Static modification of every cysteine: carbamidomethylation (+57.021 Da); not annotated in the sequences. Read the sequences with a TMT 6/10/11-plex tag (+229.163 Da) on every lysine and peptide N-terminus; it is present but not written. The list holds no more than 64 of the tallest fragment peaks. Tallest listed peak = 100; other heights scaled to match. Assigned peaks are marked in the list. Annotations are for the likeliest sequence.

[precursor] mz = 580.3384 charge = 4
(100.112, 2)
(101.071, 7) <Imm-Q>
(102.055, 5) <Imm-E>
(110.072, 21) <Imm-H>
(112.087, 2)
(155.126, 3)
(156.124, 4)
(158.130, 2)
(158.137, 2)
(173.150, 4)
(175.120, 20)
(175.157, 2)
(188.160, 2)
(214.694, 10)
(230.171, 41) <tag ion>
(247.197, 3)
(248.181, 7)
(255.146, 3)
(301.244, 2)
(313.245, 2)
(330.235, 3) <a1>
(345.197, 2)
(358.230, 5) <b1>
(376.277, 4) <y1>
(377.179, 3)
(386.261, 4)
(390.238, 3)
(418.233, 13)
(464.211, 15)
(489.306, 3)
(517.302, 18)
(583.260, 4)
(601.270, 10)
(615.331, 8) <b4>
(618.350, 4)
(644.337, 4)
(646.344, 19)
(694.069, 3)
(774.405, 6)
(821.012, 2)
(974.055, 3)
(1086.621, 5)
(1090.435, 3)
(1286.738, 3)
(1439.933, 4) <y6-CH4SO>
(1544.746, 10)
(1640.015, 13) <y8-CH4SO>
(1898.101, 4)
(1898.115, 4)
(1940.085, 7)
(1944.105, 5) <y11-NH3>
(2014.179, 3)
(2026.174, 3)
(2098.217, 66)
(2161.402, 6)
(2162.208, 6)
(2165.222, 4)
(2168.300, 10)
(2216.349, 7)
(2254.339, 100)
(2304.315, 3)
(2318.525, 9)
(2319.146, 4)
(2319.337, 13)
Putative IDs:
1. QAADAEM[+15.9949]EKHKK 0.90
Mods: oxidation on M7
Theoretical neutral mass: 2317.3235 Da
Error: +0.4 ppm
Backbone bonds with an ion: 3 of 11
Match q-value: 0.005
Protein: Plectin (PLEC, Q15149)
Protein's organism: Homo sapiens
Observed mass: 2317.324 Da

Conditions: Taxonomy: Homo sapiens. Sample details: strain: iPSC line with NKX2-1 GFP and SFTPC tdTomato reporters; material: iPSC-derived alveolar epithelial type 2 cells; genotype: doxycycline-inducible KRAS G12D in AAVS1; extract: whole proteome; tmt mix: doxycycline vs vehicle. The protease used was trypsin. For these measurements the instrument was Q Exactive HF-X. Multiply charged fragments may be listed at their singly charged m/z, since the data were charge-deconvoluted.